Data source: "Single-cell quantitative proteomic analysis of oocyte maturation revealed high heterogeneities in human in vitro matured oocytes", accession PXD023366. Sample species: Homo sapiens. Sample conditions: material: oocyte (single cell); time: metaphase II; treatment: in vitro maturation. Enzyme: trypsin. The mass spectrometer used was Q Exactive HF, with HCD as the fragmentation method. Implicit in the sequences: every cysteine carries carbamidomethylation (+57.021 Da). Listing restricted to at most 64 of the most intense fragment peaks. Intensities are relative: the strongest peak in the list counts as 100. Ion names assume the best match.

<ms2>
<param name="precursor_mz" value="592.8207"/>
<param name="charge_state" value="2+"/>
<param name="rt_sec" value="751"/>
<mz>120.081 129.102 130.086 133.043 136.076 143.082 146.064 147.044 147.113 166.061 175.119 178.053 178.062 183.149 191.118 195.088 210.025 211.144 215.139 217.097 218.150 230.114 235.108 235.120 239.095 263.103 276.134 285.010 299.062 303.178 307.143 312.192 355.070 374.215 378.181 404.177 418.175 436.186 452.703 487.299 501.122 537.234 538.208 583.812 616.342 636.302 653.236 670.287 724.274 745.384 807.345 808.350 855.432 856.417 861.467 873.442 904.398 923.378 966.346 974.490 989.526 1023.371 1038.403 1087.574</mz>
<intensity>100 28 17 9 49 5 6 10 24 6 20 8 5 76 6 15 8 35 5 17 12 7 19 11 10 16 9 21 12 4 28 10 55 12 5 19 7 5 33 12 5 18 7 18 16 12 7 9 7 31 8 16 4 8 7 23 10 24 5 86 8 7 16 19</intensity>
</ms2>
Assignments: 175.119 -> y1, 303.178 -> y2, 374.215 -> y3, 487.299 -> y4, 616.342 -> y5, 745.384 -> y6, 873.442 -> y7, 974.490 -> y8, 1087.574 -> y9, 211.144 -> b2, 312.192 -> b3, 855.432 -> y7-H2O, 856.417 -> y7-NH3, 183.149 -> a2, 583.812 -> p-H2O^2
Rank 1: PLTQEEIAQR
P(correct): 99%
Runners-up: none close
PTMs: none | Formula: C50H85N15O18 | Calculated monoisotopic mass: 1183.6197 Da | Precursor mass error: +6.0 ppm | Matched intensity: 33% | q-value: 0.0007 | Protein: Elongation factor-like GTPase 1 (EFL1, Q7Z2Z2) | Residues: 432-441 | Precursor neutral mass: 1183.627 Da | Order not shown by the fragments: none